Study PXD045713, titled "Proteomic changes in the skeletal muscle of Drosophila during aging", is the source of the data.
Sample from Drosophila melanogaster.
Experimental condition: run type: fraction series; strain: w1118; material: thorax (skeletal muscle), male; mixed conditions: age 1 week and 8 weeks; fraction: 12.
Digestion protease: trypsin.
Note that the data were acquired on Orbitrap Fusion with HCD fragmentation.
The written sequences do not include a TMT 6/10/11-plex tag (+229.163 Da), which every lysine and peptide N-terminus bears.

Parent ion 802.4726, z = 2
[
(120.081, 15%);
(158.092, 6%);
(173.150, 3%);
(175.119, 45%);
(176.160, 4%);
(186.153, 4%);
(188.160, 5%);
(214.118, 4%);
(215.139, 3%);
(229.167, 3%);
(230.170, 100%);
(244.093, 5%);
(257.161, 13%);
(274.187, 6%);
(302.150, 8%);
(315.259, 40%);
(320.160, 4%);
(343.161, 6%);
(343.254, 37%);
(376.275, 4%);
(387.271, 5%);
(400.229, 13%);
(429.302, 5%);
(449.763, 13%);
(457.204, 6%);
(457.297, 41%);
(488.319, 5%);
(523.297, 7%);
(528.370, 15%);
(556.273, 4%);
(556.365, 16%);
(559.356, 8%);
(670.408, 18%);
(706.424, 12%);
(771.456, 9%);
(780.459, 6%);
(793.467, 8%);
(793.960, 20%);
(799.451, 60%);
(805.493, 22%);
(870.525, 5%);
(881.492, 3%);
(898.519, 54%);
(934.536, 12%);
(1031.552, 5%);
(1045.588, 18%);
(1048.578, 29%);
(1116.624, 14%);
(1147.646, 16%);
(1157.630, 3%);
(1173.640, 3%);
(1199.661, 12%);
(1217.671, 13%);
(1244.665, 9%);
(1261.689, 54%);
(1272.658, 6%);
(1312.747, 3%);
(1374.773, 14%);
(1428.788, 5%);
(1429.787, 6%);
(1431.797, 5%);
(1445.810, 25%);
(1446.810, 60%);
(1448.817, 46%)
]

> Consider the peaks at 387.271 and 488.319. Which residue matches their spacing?
Gap: 101.048 | Match: threonine (T) | Residue mass: 101.048

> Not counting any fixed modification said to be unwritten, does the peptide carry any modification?
No modifications to list.

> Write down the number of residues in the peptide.
Length: 12 residues.

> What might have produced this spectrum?
INVNEVFATIVR
Estimated probability: 99%

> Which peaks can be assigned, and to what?
  120.081 immonium F
  158.092 y1-17
  175.119 y1
  214.118 int. NV
  215.139 int. TI
  230.170 cleaved tag
  244.093 int. NE
  257.161 y2-17
  274.187 y2
  302.150 int. FAT-18
  315.259 a1
  320.160 int. FAT
  343.161 int. VNE
  343.254 b1
  387.271 y3
  429.302 a2
  457.204 int. NVNE
  457.297 b2
  488.319 y4
  528.370 a3
  556.365 b3
  559.356 y5
  670.408 b4
  706.424 y6
  771.456 a5
  793.467 parent-18^2+
  793.960 parent-17^2+
  799.451 b5
  805.493 y7
  870.525 a6
  881.492 b6-17
  898.519 b6
  934.536 y8
  1031.552 y9-17
  1045.588 b7
  1048.578 y9
  1116.624 b8
  1147.646 y10
  1199.661 b9-18
  1217.671 b9
  1244.665 y11-17
  1261.689 y11
  1312.747 b10-18